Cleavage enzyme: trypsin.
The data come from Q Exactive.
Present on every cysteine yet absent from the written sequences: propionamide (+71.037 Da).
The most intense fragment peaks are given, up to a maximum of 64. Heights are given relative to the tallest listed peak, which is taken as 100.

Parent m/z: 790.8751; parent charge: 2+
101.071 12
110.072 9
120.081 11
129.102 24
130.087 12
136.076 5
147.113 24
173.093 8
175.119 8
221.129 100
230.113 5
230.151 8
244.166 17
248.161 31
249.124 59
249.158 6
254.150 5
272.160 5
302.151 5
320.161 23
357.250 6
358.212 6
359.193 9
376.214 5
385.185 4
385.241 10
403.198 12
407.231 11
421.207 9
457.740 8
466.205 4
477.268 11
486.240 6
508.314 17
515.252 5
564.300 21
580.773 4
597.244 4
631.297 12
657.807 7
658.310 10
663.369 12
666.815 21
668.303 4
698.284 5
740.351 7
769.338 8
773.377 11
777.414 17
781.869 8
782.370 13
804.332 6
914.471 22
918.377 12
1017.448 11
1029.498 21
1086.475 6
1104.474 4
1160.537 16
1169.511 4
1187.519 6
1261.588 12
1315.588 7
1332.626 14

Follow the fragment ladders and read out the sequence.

The 2+ precursor ion, m/z 790.8751, has neutral mass 1579.736 Da.

y series | from C-terminus | start H2O + H+ (19.018):
y1 147.113: +128.095 = K
y2 248.161: +101.048 = T
y4 477.268: +229.107 = a gap consistent with Q + T
y5 564.300: +87.032 = S
y6 663.369: +99.069 = V
y7 777.414: +114.045 = N
y8 914.471: +137.057 = H
y9 1029.498: +115.027 = D
y10 1160.537: +131.039 = M
y11 1261.588: +101.051 = T
y12 1332.626: +71.038 = A
What remains between the final y ion and the whole peptide (MH+)? 248.12 = a gap consistent with F + T

b series, read from the N-terminus, beginning at a proton (1.007):
b2 249.124: +248.117 = a gap consistent with F + T
b3 320.161: +71.037 = A
b4 421.207: +101.046 = T
b 804.332: +383.125 = unidentified residues
b 918.377: +114.045 = N
b 1017.448: +99.071 = V
b 1104.474: +87.026 = S

So far the sequence reads [248.117 Da]ATMDHNVS[229.107 Da]TK, with masses in place of the unread parts.

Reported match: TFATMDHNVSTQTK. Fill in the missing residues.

TF weighs 248.116, for the gap of 248.117.
TQ weighs 229.106, for the gap of 229.107.
The peptide's calculated mass is 1579.730 Da.

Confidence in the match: firm
Fragment assignments:
ion	m/z
y1	147.113
y2	248.161
y4	477.268
y5	564.300
y6	663.369
y7	777.414
y8	914.471
y8²⁺	457.740
y9	1029.498
y9²⁺	515.252
y10	1160.537
y10²⁺	580.773
y11	1261.588
y11²⁺	631.297
y12	1332.626
y12²⁺	666.815
y13²⁺	740.351
b2	249.124
b3	320.161
b4	421.207
b7	804.332
b8	918.377
b9	1017.448
b10	1104.474
y1-H2O	129.102
y1-NH3	130.087
y2-H2O	230.151
y3-H2O	358.212
y3-NH3	359.193
y12-H2O²⁺	657.807
b3-H2O	302.151
b4-H2O	403.198
b10-H2O	1086.475
b11-H2O	1187.519
b12-H2O	1315.588
a2	221.129
p-H2O²⁺	781.869
internal-AT	173.093
internal-TQ	230.113
internal-DHNV	466.205
immonium Q	101.071
immonium H	110.072
immonium F	120.081
y12-H2O²⁺+i	658.310
p-H2O²⁺+i	782.370